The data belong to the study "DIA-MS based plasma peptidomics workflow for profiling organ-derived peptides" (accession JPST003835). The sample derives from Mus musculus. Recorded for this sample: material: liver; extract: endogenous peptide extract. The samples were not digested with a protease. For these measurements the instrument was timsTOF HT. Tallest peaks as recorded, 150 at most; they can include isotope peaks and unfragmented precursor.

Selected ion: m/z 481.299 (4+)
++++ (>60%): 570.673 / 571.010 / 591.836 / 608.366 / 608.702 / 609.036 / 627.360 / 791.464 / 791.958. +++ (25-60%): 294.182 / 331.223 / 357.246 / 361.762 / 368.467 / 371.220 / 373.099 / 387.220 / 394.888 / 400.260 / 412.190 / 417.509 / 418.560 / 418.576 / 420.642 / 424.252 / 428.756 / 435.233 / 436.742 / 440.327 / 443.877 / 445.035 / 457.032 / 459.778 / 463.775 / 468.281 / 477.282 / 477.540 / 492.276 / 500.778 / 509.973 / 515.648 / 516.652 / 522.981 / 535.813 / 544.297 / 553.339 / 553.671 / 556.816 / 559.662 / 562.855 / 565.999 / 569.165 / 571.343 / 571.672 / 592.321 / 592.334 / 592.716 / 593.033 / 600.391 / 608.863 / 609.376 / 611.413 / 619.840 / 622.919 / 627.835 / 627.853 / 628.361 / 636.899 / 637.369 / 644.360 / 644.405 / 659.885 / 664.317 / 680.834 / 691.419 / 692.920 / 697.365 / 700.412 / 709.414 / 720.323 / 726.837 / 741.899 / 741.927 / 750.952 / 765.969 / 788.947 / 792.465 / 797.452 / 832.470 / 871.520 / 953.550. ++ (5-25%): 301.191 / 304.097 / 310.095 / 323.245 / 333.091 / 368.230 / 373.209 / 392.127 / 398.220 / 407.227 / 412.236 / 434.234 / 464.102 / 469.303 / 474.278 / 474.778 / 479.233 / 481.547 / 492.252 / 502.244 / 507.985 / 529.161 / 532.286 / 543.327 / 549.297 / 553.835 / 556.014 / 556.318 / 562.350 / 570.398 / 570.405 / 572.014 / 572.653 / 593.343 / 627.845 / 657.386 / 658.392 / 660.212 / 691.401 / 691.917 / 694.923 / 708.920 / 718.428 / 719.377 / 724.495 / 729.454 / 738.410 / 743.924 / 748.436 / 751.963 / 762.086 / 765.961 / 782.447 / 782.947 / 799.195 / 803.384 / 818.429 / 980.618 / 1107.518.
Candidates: {"VLKVTKAAGTKKQFQKF": "firm"}
PTMs: none; Elemental formula: C90H152N24O22; Theoretical neutral mass: 1921.1513 Da; Share of listed intensity explained: 27%; Bonds covered: 12 of 16; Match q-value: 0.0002; Precursor neutral mass: 1921.167 Da; Residues whose order the peaks leave open: G9-T10, Q13-F14, K16-F17
Assigned peaks:
- y2 +KF, 294.18
- y5 +QFQ, 697.37
- y7 +KK, 953.55
- y7^2+, 477.28
- y9^2+ +GT, 556.32
- y9^3+, 371.22
- y10^2+ +A, 591.84
- y10^3+, 394.89
- y11^2+ +A, 627.36
- y11^3+, 418.58
- y12^2+ +K, 691.40
- y13^2+ +T, 741.93
- y14^2+ +V, 791.46
- y15^3+ +K, 570.67
- y16^3+ +L, 608.37
- b4, 440.33
- b14^2+, 750.95
- y14-H2O^2+, 782.45
- y14-NH3^2+, 782.95
- b3-H2O, 323.25
- KQFQ internal, 532.29
- y9^2+ isotope, 556.82
- y15^3+ isotope, 571.01
- y15^3+ 2nd isotope, 571.34
- y15^3+ 3rd isotope, 571.67
- y10^2+ isotope, 592.33
- y16^3+ isotope, 608.70
- y16^3+ 2nd isotope, 609.04